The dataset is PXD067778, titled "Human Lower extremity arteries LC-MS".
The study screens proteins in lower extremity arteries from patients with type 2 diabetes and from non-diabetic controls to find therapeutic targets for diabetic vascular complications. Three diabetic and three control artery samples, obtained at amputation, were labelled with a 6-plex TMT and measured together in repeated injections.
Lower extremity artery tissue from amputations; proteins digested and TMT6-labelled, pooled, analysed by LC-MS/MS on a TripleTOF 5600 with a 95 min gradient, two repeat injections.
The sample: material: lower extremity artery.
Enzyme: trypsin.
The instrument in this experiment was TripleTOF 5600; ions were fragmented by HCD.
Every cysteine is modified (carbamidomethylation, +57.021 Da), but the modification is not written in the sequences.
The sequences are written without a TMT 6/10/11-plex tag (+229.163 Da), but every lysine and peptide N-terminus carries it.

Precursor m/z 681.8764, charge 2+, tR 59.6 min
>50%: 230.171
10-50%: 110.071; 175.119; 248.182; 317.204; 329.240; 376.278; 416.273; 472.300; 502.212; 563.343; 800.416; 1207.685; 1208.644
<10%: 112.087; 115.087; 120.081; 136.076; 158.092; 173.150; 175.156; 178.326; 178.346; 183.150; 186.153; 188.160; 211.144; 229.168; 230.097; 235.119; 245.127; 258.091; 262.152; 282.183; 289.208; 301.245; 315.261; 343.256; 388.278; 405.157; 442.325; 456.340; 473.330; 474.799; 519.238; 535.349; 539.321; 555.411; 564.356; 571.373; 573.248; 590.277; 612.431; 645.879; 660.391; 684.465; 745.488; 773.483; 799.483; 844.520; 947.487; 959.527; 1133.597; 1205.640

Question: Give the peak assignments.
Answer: intact tag = 230.171, b3 = 563.343, b1 = 317.204, y1 = 175.119, b2 = 416.273, y7 = 800.416, y4-NH3 = 502.212, a2 = 388.278, a1 = 289.208, y4 = 519.238, b5 = 773.483, y1-NH3 = 158.092, int PLA = 282.183, F immonium = 120.081, y8 = 947.487, y5-NH3 = 573.248, y2-NH3 = 245.127, a3 = 535.349, y3-NH3 = 405.157, y5 = 590.277, b4 = 660.391, a5 = 745.488, R-NH3 immonium = 112.087, y2 = 262.152, b6 = 844.520

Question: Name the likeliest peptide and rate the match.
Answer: SVFPLAPCSR
Confidence in the match: 0.99

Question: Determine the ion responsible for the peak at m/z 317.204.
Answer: The ion b1 accounts for m/z 317.204: the first residue (S), charge 1+.

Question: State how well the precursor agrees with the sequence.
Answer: Taking 681.8737 as the calculated m/z, the error equals +4.0 ppm.